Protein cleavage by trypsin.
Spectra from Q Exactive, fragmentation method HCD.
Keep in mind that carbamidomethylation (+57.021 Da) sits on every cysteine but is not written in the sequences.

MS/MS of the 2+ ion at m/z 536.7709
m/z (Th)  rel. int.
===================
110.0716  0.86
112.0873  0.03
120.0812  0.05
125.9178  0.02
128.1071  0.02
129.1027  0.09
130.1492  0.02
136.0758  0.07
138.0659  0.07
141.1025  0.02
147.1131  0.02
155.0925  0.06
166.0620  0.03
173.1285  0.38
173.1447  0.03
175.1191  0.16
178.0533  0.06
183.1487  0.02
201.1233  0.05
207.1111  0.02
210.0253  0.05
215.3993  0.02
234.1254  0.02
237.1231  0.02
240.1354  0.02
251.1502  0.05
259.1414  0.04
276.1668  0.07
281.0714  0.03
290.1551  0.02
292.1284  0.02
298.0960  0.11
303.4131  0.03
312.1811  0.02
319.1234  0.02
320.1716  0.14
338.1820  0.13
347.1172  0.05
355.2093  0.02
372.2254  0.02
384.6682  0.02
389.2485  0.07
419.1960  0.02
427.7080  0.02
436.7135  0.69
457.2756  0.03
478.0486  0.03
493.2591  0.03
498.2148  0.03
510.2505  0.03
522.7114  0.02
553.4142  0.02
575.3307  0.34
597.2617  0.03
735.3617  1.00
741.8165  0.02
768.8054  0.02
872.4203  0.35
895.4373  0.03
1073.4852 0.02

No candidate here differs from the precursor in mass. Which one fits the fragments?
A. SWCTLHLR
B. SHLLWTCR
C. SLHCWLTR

Result: C, SLHCWLTR.

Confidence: 0.99
Annotated peaks: 110.0716: H immonium; 112.0873: R-NH3 immonium; 173.1285: a2; 175.1191: y1; 201.1233: b2; 251.1502: internal-LH; 259.1414: y2-NH3; 276.1668: y2; 298.0960: internal-HC; 319.1234: internal-CW-CO; 320.1716: b3-H2O; 338.1820: b3; 347.1172: internal-CW; 372.2254: y3-NH3; 389.2485: y3; 427.7080: y6-H2O++; 436.7135: y6++; 493.2591: y7++; 498.2148: b4; 575.3307: y4; 597.2617: internal-LHCW; 735.3617: y5; 872.4203: y6